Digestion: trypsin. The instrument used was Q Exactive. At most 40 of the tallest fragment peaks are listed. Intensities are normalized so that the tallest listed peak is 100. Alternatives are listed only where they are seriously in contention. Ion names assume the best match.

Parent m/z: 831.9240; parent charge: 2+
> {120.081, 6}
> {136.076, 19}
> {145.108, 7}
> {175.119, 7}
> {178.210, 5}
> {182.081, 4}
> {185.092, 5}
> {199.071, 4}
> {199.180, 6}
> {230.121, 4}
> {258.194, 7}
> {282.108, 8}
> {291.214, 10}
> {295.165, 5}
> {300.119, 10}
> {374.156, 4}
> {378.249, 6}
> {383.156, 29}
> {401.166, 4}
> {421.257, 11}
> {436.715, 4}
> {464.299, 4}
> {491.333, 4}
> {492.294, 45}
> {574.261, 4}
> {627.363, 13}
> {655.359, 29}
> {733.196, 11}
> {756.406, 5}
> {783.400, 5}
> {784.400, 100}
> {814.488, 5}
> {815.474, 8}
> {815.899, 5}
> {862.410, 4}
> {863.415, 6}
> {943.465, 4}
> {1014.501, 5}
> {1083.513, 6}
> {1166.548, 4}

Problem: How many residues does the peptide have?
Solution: Number of residues: 13.

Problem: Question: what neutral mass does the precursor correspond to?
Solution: 1661.833 Da; that is (m/z − 1.00728) times 2.

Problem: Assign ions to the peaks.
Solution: y1 182.081; y2 295.165; b1 258.194; b2 421.257; b3 492.294; b4 655.359; b5 784.400; b8 1083.513; b9-H2O 1166.548; a3 464.299; a4 627.363; a5 756.406; int. PS 185.092; int. PSD-H2O 282.108; int. PSD 300.119; int. PSDT 401.166; imm. Y 136.076; cleaved tag 145.108

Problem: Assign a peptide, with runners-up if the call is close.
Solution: (+144.10)-LYAYEPSDTALLY, very high, 99%

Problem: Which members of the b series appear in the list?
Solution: b1, b2, b3, b4, b5 and b8.

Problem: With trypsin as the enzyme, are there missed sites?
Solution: None were missed.